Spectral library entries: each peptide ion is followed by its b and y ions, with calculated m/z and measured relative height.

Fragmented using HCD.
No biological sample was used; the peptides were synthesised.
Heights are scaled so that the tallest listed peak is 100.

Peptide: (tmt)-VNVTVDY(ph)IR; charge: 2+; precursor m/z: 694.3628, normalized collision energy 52
  175.119;100 y(1)
  288.203;11 y(2)
  329.239;41 b(1)
  443.282;76 b(2)
  531.233;29 y(3)
  542.350;27 b(3)
  643.398;14 b(4)
  646.260;4 y(4)
  742.466;2 b(5)
  745.328;3 y(5)
  857.493;8 b(6)

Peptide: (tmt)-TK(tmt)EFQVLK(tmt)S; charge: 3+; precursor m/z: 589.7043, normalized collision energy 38
  331.218;10 b(1)
  344.742;10 b(2) 2+
  409.263;53 b(3) 2+
  463.308;40 y(2)
  482.797;33 b(4) 2+
  546.826;100 b(5) 2+
  576.392;48 y(3)
  596.361;61 b(6) 2+
  652.903;33 b(7) 2+
  675.460;24 y(4)
  688.476;1 b(2)
  718.948;8 y(8) 2+
  803.519;12 y(5)
  817.518;3 b(3)
  950.587;8 y(6)
  964.587;2 b(4)
  1079.630;4 y(7)
  1092.645;5 b(5)
  1191.714;5 b(6)
  1304.798;4 b(7)

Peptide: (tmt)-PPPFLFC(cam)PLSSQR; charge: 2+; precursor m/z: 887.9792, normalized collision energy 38
  175.119;41 y(1)
  303.178;8 y(2)
  327.223;32 b(1)
  390.210;9 y(3)
  424.208;1 y(7) 2+
  424.276;6 b(2)
  477.242;12 y(4)
  590.326;2 y(5)
  668.397;32 b(4)
  676.345;4 y(11) 2+
  687.378;35 y(6)
  724.871;27 y(12) 2+
  781.481;35 b(5)
  847.409;18 y(7)
  928.549;31 b(6)
  994.477;24 y(8)
  1088.580;22 b(7)
  1107.562;11 y(9)
  1185.633;2 b(8)
  1254.630;6 y(10)
  1298.717;4 b(9)
  1351.683;42 y(11)
  1385.749;3 b(10)
  1448.735;100 y(12)

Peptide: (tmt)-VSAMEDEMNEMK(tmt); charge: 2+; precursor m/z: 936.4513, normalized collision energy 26
  329.239;37 b(1)
  376.276;41 y(1)
  507.316;25 y(2)
  618.348;32 b(4)
  747.391;21 b(5)
  862.418;100 b(6)
  881.442;39 y(5)
  991.460;26 b(7)
  1010.485;99 y(6)
  1125.512;43 y(7)
  1236.544;26 b(9)
  1254.554;28 y(8)
  1365.586;47 b(10)
  1385.595;37 y(9)
  1456.632;30 y(10)
  1496.627;39 b(11)
  1543.664;79 y(11)